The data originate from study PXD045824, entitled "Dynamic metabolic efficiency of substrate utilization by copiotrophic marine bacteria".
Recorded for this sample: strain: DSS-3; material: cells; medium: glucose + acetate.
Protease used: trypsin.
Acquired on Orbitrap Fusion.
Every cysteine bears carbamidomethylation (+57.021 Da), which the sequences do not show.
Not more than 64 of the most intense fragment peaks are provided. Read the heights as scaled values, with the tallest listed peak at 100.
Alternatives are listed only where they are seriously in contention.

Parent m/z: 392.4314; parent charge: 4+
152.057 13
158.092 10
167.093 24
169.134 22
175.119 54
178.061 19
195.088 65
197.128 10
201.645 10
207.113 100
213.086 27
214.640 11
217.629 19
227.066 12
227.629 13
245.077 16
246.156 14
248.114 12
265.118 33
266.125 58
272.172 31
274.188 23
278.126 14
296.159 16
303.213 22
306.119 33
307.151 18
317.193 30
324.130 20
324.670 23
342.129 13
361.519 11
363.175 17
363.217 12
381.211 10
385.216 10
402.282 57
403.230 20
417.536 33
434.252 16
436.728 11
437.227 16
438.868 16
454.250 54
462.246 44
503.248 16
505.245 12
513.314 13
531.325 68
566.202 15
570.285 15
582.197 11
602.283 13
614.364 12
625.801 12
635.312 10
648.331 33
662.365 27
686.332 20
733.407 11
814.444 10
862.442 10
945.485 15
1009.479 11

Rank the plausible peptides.
AYEGHM(ox)EAMEVRK
Probability correct: 0.99
Other possibilities: none close

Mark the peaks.
y3 2+ at 201.645; a2 at 207.113; y2 at 303.213; int(EGH-H2O) at 306.119; int(EGH) at 324.130; int(EVR) at 385.216; y3 at 402.282; y8 2+ at 505.245; y4-H2O at 513.314; y4 at 531.325; y10-CH4SO 2+ at 570.285; y10 2+ at 602.283; y5 at 662.365; y6 at 733.407; y7 at 862.442; y8-CH4SO at 945.485; y8 at 1009.479
Likely co-fragmented peptide: AGHPVPDEIGHHAAR [z=4] - y1 at 175.119; y2 at 246.156; b3 at 266.125; y3 at 317.193; b4 at 363.175; y4 at 454.250; b5 at 462.246; y6 at 648.331